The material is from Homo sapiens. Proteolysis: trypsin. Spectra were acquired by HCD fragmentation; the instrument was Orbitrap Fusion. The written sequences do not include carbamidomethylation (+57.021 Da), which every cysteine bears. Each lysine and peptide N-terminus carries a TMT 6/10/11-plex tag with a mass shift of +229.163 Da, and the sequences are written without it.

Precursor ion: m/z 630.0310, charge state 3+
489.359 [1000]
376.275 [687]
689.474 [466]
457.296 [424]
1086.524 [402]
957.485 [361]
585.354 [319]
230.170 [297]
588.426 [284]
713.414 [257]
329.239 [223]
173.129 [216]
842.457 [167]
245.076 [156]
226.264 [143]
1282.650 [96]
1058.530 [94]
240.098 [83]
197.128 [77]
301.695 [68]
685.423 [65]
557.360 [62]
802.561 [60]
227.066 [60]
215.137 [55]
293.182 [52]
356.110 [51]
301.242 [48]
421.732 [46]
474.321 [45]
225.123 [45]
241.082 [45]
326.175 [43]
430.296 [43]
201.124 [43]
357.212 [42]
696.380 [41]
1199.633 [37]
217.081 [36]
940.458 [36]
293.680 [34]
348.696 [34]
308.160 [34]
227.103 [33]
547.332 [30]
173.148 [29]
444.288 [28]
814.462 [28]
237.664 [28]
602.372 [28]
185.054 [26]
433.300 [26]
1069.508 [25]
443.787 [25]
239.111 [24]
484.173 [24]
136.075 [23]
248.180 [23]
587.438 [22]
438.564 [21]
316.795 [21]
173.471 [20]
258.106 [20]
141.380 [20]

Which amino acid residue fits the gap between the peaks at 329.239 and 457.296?
For a gap of 128.057, the match is glutamine (Q), with residue mass 128.059.

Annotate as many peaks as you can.
  376.28 y1
  489.36 y2
  588.43 y3
  689.47 y4
  802.56 y5
  329.24 b1
  457.30 b2
  585.35 b3
  713.41 b4
  842.46 b5
  957.49 b6
  1086.52 b7
  696.38 b4-17
  940.46 b6-17
  1069.51 b7-17
  1282.65 b9-18
  301.24 a1
  557.36 a3
  685.42 a4
  814.46 a5
  1058.53 a7
  173.13 int. TV-28
  197.13 int. IT-18
  201.12 int. TV
  215.14 int. IT
  217.08 int. ED-28
  227.07 int. ED-18
  240.10 int. QE-18
  245.08 int. ED
  258.11 int. QE
  230.17 cleaved tag

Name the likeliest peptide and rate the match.
1. VQQQEDEITVLK (0.99)

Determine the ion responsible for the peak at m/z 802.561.
The signal at m/z 802.561 is annotated y5: the last 5 residues (ITVLK), charge 1+.

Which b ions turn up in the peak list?
b1, b2, b3, b4, b5, b6 and b7.

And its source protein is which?
Echinoderm microtubule-associated protein-like 4 (EML4, Q9HC35), residues 31 to 42.

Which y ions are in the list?
y1, y2, y3, y4 and y5.